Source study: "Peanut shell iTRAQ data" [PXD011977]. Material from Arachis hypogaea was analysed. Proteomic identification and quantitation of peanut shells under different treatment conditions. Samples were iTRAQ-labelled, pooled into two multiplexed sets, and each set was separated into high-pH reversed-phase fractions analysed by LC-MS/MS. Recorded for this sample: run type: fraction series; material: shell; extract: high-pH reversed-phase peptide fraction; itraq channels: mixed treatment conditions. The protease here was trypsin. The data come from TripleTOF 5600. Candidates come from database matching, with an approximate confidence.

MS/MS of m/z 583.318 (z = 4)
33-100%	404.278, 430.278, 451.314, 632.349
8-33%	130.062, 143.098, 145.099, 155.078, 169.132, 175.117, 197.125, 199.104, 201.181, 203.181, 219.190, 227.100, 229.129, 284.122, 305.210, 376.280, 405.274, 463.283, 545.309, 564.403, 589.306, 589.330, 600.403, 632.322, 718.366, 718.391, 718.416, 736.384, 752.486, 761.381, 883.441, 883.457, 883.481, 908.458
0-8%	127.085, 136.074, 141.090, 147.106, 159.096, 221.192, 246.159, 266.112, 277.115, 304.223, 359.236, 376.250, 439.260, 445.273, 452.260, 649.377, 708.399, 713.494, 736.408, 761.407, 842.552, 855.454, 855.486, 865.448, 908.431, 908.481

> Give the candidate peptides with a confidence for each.
[+304.2054]-VPVLETPEGPVFESN[+0.9840]AIAR
Probability correct: 0.99
Close rivals: none close

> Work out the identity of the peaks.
[(175.117, "y1"), (229.129, "y2-NH3"), (246.159, "y2"), (266.112, "internal-PEG-H2O"), (284.122, "internal-PEG"), (359.236, "y3"), (376.280, "a1"), (404.278, "b1"), (430.278, "y4"), (439.260, "internal-PVLE"), (545.309, "y5"), (600.403, "b3"), (632.349, "y6"), (713.494, "b4"), (761.381, "y7"), (908.458, "y8")]

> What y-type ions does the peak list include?
y1, y2, y3, y4, y5, y6, y7 and y8.

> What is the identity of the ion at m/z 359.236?
Ion: y3. m/z: 359.236. Corresponds to the last 3 residues (IAR), charge 1+.